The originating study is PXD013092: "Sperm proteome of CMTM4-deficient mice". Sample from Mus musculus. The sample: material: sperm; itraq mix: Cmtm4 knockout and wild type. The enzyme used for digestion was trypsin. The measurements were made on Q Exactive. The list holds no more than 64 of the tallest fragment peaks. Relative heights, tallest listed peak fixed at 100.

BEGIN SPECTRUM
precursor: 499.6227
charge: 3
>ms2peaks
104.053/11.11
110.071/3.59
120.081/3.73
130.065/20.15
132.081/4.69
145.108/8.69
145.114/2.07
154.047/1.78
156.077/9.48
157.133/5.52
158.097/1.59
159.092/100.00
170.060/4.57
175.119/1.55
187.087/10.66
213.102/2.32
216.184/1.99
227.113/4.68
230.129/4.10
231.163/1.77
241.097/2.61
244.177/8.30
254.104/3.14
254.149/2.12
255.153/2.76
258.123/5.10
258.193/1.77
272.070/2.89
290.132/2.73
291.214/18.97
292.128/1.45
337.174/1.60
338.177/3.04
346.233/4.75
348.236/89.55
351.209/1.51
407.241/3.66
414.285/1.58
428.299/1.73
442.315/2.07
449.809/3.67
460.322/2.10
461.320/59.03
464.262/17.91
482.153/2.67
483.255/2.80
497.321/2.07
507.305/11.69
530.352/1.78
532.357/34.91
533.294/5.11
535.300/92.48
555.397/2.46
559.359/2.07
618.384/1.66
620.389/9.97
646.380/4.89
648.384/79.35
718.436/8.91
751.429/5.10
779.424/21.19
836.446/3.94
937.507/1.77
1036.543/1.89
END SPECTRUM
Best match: [iTRAQ4plex]-VYGALMWALGK[iTRAQ4plex] - confident, 99%
Modified residues: an iTRAQ 4-plex tag on the N-terminus and an iTRAQ 4-plex tag on K11
Precursor mass error: -0.1 ppm
Backbone bonds with an ion: 10 of 10
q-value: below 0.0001
Protein: EH domain-containing protein 2 (Ehd2, Q8BH64)
Protein's organism: Mus musculus
Identified fragments:
104.05  imm. M
145.11  intact tag
159.09  imm. W
216.18  a1+
230.13  int(WA-CO)
231.16  y3++
244.18  b1+
258.12  int(WA)
291.21  y1+
292.13  int(YGA)
348.24  y2+
351.21  y5-NH3++
407.24  b2+
461.32  y3+
464.26  b3+
507.31  a4+
532.36  y4+
535.30  b4+
620.39  a5+
648.38  b5+
718.44  y5+
751.43  a6+
779.42  b6+
1036.54  b8+